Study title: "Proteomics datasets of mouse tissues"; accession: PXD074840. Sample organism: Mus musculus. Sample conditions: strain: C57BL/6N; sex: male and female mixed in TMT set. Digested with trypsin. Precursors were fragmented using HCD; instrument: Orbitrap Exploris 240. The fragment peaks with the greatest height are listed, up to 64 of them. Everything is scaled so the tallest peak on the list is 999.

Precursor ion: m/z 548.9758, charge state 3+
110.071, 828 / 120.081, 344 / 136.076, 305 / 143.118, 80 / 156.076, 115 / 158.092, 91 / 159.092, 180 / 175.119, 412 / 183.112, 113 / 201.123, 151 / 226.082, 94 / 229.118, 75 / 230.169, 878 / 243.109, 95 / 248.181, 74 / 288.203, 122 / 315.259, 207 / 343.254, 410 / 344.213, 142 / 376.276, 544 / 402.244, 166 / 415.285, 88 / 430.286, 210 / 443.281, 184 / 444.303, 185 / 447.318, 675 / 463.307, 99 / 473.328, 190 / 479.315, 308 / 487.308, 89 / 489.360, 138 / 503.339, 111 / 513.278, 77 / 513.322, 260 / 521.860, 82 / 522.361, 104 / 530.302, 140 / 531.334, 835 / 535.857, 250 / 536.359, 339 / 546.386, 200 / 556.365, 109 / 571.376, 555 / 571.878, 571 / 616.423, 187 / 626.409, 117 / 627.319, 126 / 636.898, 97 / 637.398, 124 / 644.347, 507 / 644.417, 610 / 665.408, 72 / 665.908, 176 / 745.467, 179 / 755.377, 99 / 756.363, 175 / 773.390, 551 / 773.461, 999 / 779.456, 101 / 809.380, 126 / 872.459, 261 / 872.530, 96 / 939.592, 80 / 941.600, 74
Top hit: (tmt)-ITSLEVENQNLR
Certainty: very strong, 99%
Modifications: a TMT 6/10/11-plex tag on the N-terminus
Error: +0.6 ppm
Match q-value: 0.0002
Source protein: Elongation factor 1-delta (Eef1d, P57776)
Species: Mus musculus
Precursor neutral mass: 1643.906 Da
What each peak is: 158.092 is y1-NH3+; 175.119 is y1+; 183.112 is int. SL-H2O; 201.123 is int. SL; 229.118 is int. EV; 230.169 is intact tag; 243.109 is int. NQ; 288.203 is y2+; 315.259 is a1+; 343.254 is b1+; 402.244 is y3+; 444.303 is b2+; 503.339 is a3+; 513.278 is y4-NH3+; 513.322 is b3-H2O+; 530.302 is y4+; 531.334 is b3+; 616.423 is a4+; 626.409 is b4-H2O+; 627.319 is y5-NH3+; 644.347 is y5+; 644.417 is b4+; 745.467 is a5+; 755.377 is y6-H2O+; 756.363 is y6-NH3+; 773.390 is y6+; 773.461 is b5+; 872.459 is y7+; 872.530 is b6+